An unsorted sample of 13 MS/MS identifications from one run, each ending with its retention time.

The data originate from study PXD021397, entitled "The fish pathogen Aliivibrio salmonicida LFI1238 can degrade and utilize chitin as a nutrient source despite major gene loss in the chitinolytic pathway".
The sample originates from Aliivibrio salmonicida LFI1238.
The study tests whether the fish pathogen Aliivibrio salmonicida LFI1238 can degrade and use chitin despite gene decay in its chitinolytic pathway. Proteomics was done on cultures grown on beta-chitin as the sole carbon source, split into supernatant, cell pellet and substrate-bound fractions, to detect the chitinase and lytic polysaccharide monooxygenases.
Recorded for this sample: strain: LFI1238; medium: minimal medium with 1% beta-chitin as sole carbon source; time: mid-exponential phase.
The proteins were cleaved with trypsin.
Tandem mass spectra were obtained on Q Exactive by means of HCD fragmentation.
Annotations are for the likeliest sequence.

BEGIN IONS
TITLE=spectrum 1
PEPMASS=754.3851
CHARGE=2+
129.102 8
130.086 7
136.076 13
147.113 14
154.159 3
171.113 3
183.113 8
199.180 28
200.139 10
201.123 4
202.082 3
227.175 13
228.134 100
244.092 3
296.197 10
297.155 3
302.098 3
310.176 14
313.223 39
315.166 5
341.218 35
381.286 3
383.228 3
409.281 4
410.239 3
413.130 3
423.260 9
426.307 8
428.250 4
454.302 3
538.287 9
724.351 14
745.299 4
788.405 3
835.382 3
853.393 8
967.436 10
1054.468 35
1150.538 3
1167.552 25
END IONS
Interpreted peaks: 147.11 (y1) | 310.18 (y2) | 423.26 (y3) | 538.29 (y4) | 724.35 (y6) | 853.39 (y7) | 967.44 (y8) | 1054.47 (y9) | 1167.55 (y10) | 228.13 (b3) | 341.22 (b4) | 454.30 (b5) | 129.10 (y1-18) | 130.09 (y1-17) | 835.38 (y7-18) | 200.14 (a3) | 313.22 (a4) | 426.31 (a5) | 171.11 (int(GL)) | 183.11 (int(LS-18)) | 199.18 (int(LI-28)) | 201.12 (int(LS)) | 202.08 (int(SN)) | 227.18 (int(LI)) | 244.09 (int(NE)) | 297.16 (int(LSN-18)) | 302.10 (int(GED)) | 315.17 (int(LSN)) | 428.25 (int(ILSN)) | 136.08 (imm. Y)
Peptide candidates:
* GGLILSNEGEDLYK (0.99)
tR = 35.2 min

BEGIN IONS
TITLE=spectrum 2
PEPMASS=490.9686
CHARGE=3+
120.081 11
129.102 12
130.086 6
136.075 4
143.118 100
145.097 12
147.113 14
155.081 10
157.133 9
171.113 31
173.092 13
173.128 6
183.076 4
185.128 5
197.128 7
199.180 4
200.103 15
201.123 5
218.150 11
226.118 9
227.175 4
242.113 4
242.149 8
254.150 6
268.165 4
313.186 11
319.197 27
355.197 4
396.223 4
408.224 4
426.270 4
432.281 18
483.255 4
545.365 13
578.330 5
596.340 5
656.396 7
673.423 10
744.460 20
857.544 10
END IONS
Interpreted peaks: 147.11 (y1) | 218.15 (y2) | 319.20 (y3) | 432.28 (y4) | 545.37 (y5) | 673.42 (y6) | 744.46 (y7) | 857.54 (y8) | 171.11 (b2) | 242.15 (b3) | 129.10 (y1-18) | 130.09 (y1-17) | 201.12 (y2-17) | 656.40 (y6-17) | 396.22 (b5-18) | 483.26 (b6-18) | 596.34 (b7-18) | 143.12 (a2) | 145.10 (int(AT-28)) | 155.08 (int(AT-18)) | 157.13 (int(IA-28)) | 173.09 (int(AT)) | 185.13 (int(IA)) | 199.18 (int(LL-28)) | 200.10 (int(AQ)) | 227.18 (int(LL)) | 313.19 (int(LAQ)) | 426.27 (int(LLAQ))
Peptide candidates:
* GIATASLLAQIITAK (0.99)
tR = 54.5 min

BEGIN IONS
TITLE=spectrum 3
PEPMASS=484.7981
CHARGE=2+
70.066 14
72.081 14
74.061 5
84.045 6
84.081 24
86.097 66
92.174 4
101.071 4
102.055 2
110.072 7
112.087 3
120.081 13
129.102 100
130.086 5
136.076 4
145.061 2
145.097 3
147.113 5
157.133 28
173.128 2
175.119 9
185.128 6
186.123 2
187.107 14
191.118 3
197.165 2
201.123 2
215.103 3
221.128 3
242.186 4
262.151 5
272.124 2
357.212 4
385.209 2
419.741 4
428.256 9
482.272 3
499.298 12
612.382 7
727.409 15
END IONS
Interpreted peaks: 175.12 (y1) | 499.30 (y4) | 612.38 (y5) | 727.41 (y6) | 428.26 (y7(2+)) | 242.19 (b2) | 357.21 (b3) | 482.27 (y4-17) | 419.74 (y7-17(2+)) | 70.07 (imm. P) | 84.08 (imm. K-17) | 86.10 (imm. L/I) | 112.09 (imm. R-17)
Peptide candidates:
* IKDLPNLR (0.99)
tR = 18.1 min

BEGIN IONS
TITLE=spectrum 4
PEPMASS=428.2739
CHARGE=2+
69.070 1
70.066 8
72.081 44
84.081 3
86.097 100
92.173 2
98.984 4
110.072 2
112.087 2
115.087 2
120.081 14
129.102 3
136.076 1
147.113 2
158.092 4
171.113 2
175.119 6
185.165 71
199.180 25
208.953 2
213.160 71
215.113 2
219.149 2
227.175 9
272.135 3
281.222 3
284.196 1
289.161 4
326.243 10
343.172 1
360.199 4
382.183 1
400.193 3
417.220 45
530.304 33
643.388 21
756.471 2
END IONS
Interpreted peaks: 175.12 (y1) | 289.16 (y3) | 360.20 (y4) | 417.22 (y5) | 530.30 (y6) | 643.39 (y7) | 756.47 (y8) | 213.16 (b2) | 326.24 (b3) | 158.09 (y1-17) | 215.11 (y2-17) | 272.14 (y3-17) | 343.17 (y4-17) | 400.19 (y5-17) | 185.17 (a2) | 171.11 (int(IG)) | 199.18 (int(LI-28)) | 227.18 (int(LI)) | 284.20 (int(IIG)) | 72.08 (imm. V) | 86.10 (imm. L/I) | 112.09 (imm. R-17)
Peptide candidates:
* VLIIGAGGR (0.99)
tR = 23.6 min

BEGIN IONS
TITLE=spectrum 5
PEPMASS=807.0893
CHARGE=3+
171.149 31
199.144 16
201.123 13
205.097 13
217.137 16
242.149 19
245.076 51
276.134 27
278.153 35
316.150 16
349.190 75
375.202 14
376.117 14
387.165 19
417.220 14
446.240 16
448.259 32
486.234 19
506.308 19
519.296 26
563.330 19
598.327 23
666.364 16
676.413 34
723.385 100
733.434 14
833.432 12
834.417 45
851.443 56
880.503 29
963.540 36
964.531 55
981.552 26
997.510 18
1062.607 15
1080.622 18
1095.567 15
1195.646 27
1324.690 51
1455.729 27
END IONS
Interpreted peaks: 278.15 (y2) | 349.19 (y3) | 448.26 (y4) | 519.30 (y5) | 666.36 (y6) | 723.39 (y7) | 851.44 (y8) | 964.53 (y9) | 1095.57 (y10) | 199.14 (b2) | 506.31 (b5) | 563.33 (b6) | 676.41 (b7) | 733.43 (b8) | 880.50 (b9) | 981.55 (b10) | 1080.62 (b11) | 1195.65 (b12) | 598.33 (b12(2+)) | 1324.69 (b13) | 1455.73 (b14) | 834.42 (y8-17) | 963.54 (b10-18) | 1062.61 (b11-18) | 171.15 (a2) | 201.12 (int(TV)) | 205.10 (int(GF)) | 242.15 (int(IQ)) | 245.08 (int(DE)) | 276.13 (int(GFA)) | 316.15 (int(TVD)) | 375.20 (int(GIGF)) | 376.12 (int(DEM)) | 446.24 (int(IQGF))
Peptide candidates:
* VVGLHGIGFTVDEMIQGFAVAMK (0.99)
tR = 64.7 min

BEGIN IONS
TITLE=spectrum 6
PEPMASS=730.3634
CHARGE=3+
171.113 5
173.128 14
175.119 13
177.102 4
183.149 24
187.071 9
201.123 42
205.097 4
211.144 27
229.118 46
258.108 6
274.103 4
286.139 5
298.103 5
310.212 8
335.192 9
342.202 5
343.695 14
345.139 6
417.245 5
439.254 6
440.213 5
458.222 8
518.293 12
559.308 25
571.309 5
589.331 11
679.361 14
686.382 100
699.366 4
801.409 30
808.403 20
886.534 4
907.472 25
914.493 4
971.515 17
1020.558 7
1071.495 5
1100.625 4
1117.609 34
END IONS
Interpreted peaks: 175.12 (y1) | 417.25 (y3) | 518.29 (y4) | 589.33 (y5) | 686.38 (y6) | 343.70 (y6(2+)) | 801.41 (y7) | 914.49 (y8) | 971.52 (y9) | 201.12 (b2) | 458.22 (b5) | 571.31 (b6) | 699.37 (b7) | 1071.50 (b11) | 440.21 (b5-18) | 173.13 (a2) | 171.11 (int(GI)) | 177.10 (int(GF-28)) | 187.07 (int(GE)) | 205.10 (int(GF)) | 229.12 (int(ID)) | 258.11 (int(GEA)) | 274.10 (int(SGE)) | 286.14 (int(GID)) | 345.14 (int(SGEA))
Peptide candidates:
* LSGEALQGEEGFGIDPATLER (0.99)
tR = 45.6 min

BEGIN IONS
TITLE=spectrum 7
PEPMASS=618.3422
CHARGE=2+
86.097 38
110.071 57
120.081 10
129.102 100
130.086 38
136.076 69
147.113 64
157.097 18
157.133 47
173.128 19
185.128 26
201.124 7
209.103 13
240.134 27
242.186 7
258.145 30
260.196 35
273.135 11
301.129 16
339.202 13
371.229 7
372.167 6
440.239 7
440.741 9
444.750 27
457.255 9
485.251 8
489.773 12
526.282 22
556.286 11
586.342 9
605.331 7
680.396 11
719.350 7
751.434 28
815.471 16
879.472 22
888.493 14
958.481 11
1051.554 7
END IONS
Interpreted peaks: 147.11 (y1) | 260.20 (y2) | 680.40 (y5) | 751.43 (y6) | 888.49 (y7) | 444.75 (y7(2+)) | 1051.55 (y8) | 526.28 (y8(2+)) | 185.13 (b2) | 485.25 (b4) | 556.29 (b5) | 719.35 (b6) | 129.10 (y1-18) | 130.09 (y1-17) | 242.19 (y2-18) | 371.23 (y3-18) | 958.48 (b8-18) | 157.13 (a2) | 457.26 (a4) | 209.10 (int(HA)) | 240.13 (int(KE-18)) | 258.15 (int(KE)) | 273.14 (int(YH-28)) | 301.13 (int(YH)) | 372.17 (int(YHA)) | 86.10 (imm. L/I) | 110.07 (imm. H) | 136.08 (imm. Y)
Peptide candidates:
* ALYHAYKEIK (0.99)
tR = 14.3 min

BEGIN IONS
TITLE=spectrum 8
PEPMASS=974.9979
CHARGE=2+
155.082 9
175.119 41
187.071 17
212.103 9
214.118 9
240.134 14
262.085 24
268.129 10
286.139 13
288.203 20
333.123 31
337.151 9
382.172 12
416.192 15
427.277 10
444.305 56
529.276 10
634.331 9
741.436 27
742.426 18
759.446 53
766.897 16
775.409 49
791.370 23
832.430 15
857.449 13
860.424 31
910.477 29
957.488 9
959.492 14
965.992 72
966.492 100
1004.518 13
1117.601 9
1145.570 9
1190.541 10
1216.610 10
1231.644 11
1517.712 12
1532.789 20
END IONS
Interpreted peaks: 175.12 (y1) | 288.20 (y2) | 444.31 (y3) | 759.45 (y6) | 775.41 (y13(2+)) | 832.43 (y14(2+)) | 910.48 (y16(2+)) | 187.07 (b2) | 286.14 (b3) | 1190.54 (b11) | 427.28 (y3-17) | 741.44 (y6-18) | 742.43 (y6-17) | 857.45 (y7-17) | 1004.52 (y8-17) | 1117.60 (y9-17) | 1231.64 (y10-17) | 1532.79 (y13-17) | 766.90 (y13-17(2+)) | 268.13 (b3-18) | 382.17 (b4-18) | 965.99 (precursor-18(2+)) | 966.49 (precursor-17(2+)) | 155.08 (int(PG)) | 212.10 (int(NP)) | 214.12 (int(VN)) | 416.19 (int(NPGF)) | 529.28 (int(PGFNL))
Peptide candidates:
* EGVNPGFNLFDLSDRIR (0.99)
Likely interfering peptide: M[+15.9949]NAVWDAWVPEGYAPAR (2+, m/z 974.96): 262.09 (b2) | 333.12 (b3) | 634.33 (y6) | 860.42 (y8) | 959.49 (y9) | 1145.57 (y10) | 1216.61 (y11) | 1517.71 (y13)
tR = 49.5 min

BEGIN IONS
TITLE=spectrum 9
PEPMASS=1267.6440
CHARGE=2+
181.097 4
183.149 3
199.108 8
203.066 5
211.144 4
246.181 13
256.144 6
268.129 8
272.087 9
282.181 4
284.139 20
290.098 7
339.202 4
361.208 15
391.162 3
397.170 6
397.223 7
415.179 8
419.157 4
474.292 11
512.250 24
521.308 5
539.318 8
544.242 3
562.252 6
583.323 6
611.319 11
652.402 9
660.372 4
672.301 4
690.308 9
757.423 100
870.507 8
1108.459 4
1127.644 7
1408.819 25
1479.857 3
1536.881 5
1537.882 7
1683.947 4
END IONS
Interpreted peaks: 246.18 (y2) | 361.21 (y3) | 474.29 (y4) | 660.37 (y5) | 757.42 (y6) | 870.51 (y7) | 1127.64 (y10) | 1408.82 (y13) | 1479.86 (y14) | 1536.88 (y15) | 1683.95 (y16) | 203.07 (b2) | 290.10 (b3) | 272.09 (b3-18) | 419.16 (b4-18) | 1108.46 (b11-18) | 181.10 (int(PT-18)) | 183.15 (int(PL-28)) | 199.11 (int(PT)) | 211.14 (int(PL)) | 256.14 (int(PW-28)) | 282.18 (int(APL)) | 284.14 (int(PW)) | 339.20 (int(GAPL)) | 397.22 (int(IPW)) | 415.18 (int(PTSE)) | 512.25 (int(PWID)) | 539.32 (int(PLAGSL)) | 562.25 (int(PTSEF)) | 611.32 (int(PWIDV)) | 1537.88 (y15 isotope)
Peptide candidates:
* SDSFPTSEFGAPLAGSLIPWIDVK (0.99)
tR = 71.1 min

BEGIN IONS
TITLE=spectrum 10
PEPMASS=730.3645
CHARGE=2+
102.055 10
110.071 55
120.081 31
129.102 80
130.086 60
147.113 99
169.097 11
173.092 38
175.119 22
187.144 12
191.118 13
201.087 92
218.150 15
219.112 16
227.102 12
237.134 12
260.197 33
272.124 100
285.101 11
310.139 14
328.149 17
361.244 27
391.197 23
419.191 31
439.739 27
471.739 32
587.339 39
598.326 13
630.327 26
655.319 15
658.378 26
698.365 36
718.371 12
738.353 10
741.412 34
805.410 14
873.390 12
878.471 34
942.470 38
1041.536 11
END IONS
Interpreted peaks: 147.11 (y1) | 260.20 (y2) | 361.24 (y3) | 587.34 (y5) | 658.38 (y6) | 805.41 (y7) | 942.47 (y8) | 471.74 (y8(2+)) | 1041.54 (y9) | 630.33 (y11(2+)) | 201.09 (b2) | 272.12 (b3) | 419.19 (b4) | 655.32 (b6) | 873.39 (b8) | 129.10 (y1-18) | 130.09 (y1-17) | 741.41 (y7-64) | 878.47 (y8-64) | 439.74 (y8-64(2+)) | 598.33 (y11-64(2+)) | 738.35 (b7-64) | 173.09 (a2) | 391.20 (a4) | 698.37 (precursor-64(2+)) | 169.10 (int(AP)) | 191.12 (int(AF-28)) | 219.11 (int(AF)) | 227.10 (int(PE)) | 237.13 (int(VH)) | 285.10 (int(HM[+15.9949])) | 310.14 (int(PET-18)) | 328.15 (int(PET)) | 102.06 (imm. E) | 110.07 (imm. H) | 120.08 (imm. F)
Peptide candidates:
* AEAFVHM[+15.9949]APETLK (0.99)
tR = 18.6 min

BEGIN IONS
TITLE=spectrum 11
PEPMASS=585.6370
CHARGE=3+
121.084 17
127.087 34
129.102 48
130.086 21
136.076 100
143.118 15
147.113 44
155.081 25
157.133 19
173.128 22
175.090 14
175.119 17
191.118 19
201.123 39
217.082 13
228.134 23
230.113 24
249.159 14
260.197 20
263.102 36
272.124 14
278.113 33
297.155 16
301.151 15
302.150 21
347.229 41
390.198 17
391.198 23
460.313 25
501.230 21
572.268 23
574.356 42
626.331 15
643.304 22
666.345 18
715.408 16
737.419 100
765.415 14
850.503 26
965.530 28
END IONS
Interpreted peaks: 147.11 (y1) | 260.20 (y2) | 347.23 (y3) | 460.31 (y4) | 574.36 (y5) | 737.42 (y6) | 850.50 (y7) | 965.53 (y8) | 272.12 (b3) | 501.23 (b5) | 572.27 (b6) | 643.30 (b7) | 130.09 (y1-17) | 129.10 (a2) | 173.13 (int(LS-28)) | 201.12 (int(LS)) | 217.08 (int(DT)) | 228.13 (int(NL)) | 230.11 (int(TQ)) | 263.10 (int(FD)) | 278.11 (int(YN)) | 301.15 (int(TQA)) | 391.20 (int(IYN)) | 136.08 (imm. Y)
Peptide candidates:
* VGDTQAAFDIYNLSLK (0.99)
tR = 49.3 min

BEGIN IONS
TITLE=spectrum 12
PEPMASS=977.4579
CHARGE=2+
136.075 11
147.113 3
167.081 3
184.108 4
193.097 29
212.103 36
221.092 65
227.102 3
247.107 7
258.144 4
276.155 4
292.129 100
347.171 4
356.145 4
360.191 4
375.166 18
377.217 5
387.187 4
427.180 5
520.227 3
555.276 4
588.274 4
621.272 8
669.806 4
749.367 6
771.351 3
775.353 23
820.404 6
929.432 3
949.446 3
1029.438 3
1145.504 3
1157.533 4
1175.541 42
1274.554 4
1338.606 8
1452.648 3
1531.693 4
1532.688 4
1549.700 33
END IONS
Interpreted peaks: 147.11 (y1) | 276.16 (y2) | 520.23 (y4) | 621.27 (y5) | 749.37 (y6) | 820.40 (y7) | 949.45 (y8) | 1175.54 (y10) | 588.27 (y10(2+)) | 1338.61 (y11) | 669.81 (y11(2+)) | 1452.65 (y12) | 221.09 (b2) | 292.13 (b3) | 258.14 (y2-18) | 387.19 (y3-18) | 1157.53 (y10-18) | 1531.69 (b14-18) | 1532.69 (b14-17) | 193.10 (a2) | 184.11 (int(PN-28)) | 212.10 (int(PN)) | 227.10 (int(PE)) | 356.15 (int(PEE)) | 375.17 (int(PNY)) | 427.18 (int(PEEA)) | 555.28 (int(PEEAK)) | 136.08 (imm. Y)
Peptide candidates:
* GYALPNYPEEAKTDEEK (0.99)
tR = 23.1 min

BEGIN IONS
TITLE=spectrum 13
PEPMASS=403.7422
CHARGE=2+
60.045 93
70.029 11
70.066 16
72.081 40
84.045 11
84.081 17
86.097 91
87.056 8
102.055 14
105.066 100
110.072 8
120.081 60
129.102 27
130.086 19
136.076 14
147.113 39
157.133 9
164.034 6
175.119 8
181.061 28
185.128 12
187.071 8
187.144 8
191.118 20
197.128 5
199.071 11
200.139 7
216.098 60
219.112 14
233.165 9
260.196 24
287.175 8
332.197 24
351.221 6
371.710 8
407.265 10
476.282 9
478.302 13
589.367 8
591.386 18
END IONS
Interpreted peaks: 147.11 (y1) | 260.20 (y2) | 407.27 (y3) | 478.30 (y4) | 591.39 (y5) | 216.10 (b2) | 129.10 (y1-18) | 130.09 (y1-17) | 199.07 (b2-17) | 60.05 (a1) | 157.13 (int(LA-28)) | 185.13 (int(LA)) | 191.12 (int(AF-28)) | 219.11 (int(AF)) | 332.20 (int(LAF)) | 84.05 (imm. Q-17) | 84.08 (imm. K-17) | 86.10 (imm. L/I) | 120.08 (imm. F)
Peptide candidates:
* SQLAFIK (0.99)
tR = 24.7 min